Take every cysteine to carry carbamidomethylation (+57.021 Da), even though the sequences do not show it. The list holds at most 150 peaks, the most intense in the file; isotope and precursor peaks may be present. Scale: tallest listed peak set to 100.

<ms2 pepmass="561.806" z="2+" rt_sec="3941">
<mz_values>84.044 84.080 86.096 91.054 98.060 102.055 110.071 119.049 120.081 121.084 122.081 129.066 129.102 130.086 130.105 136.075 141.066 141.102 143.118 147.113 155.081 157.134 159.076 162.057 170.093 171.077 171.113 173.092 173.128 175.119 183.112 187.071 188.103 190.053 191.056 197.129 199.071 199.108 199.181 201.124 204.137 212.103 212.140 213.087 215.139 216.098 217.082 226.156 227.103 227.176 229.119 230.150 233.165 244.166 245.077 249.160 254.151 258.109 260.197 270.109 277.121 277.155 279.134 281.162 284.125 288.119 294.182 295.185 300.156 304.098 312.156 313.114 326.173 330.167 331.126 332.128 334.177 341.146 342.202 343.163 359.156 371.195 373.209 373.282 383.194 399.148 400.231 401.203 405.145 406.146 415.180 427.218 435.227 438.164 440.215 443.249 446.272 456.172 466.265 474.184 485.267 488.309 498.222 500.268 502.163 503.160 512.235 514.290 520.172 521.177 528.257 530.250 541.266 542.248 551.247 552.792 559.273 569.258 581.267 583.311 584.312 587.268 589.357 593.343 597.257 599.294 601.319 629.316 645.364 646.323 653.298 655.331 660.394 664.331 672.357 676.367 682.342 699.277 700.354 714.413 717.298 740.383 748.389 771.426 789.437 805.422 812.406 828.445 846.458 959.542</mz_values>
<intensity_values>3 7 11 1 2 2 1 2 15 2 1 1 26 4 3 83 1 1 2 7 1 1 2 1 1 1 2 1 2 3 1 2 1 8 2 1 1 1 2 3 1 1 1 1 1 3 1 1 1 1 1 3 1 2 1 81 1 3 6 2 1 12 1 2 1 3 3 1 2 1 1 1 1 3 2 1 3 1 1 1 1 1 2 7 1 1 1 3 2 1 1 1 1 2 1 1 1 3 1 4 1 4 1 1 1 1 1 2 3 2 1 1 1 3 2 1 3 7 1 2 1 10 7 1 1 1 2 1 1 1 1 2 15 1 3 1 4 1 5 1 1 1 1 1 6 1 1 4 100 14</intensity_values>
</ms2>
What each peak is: 147.11 y(1), 260.20 y(2), 373.28 y(3), 488.31 y(4), 589.36 y(5), 660.39 y(6), 789.44 y(7), 846.46 y(8), 959.54 y(9), 277.16 b(2), 334.18 b(3), 129.10 y(1)-H2O, 130.09 y(1)-NH3, 771.43 y(7)-H2O, 828.45 y(8)-H2O, 249.16 a(2), 143.12 internal LG-CO, 155.08 internal AT-H2O, 159.08 internal GE-CO, 171.11 internal LG, 173.09 internal AT, 187.07 internal GE, 199.07 internal TD-H2O, 199.18 internal LL-CO, 201.12 internal DL-CO, 217.08 internal TD, 227.18 internal LL, 229.12 internal DL, 258.11 internal GEA, 270.11 internal ATD-H2O, 288.12 internal ATD, 300.16 internal LGE, 312.16 internal TDL-H2O, 330.17 internal TDL, 342.20 internal DLL, 359.16 internal GEAT, 371.20 internal LGEA, 401.20 internal ATDL, 443.25 internal TDLL, 84.04 Imm-E-H2O, 84.08 Imm-K-NH3, 86.10 Imm-L/I, 102.06 Imm-E, 136.08 Imm-Y, 130.11 y(1)-H2O isotope
Suggested sequence: YLGEATDLLK - 99%
Modifications: none
Chemical formula: C51H83N11O17
Monoisotopic mass: 1121.5968 Da
Cleavages seen: 9 of 9
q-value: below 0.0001
Source protein: Uncharacterized protein (KIW84_041392, A0A9D5AP81)
Position in protein: 476-485
Species: Pisum sativum
Precursor neutral mass: 1121.597 Da
Order not fixed by the main ion series: none

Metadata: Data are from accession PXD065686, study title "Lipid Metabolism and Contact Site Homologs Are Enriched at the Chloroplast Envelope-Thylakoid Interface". The sample was obtained from Lathyrus oleraceus. The sample: material: chloroplast membrane fraction; extract: sucrose gradient membrane fraction, in-gel tryptic digest. Digestion of the proteins employed trypsin. The measurements were made on Orbitrap Eclipse.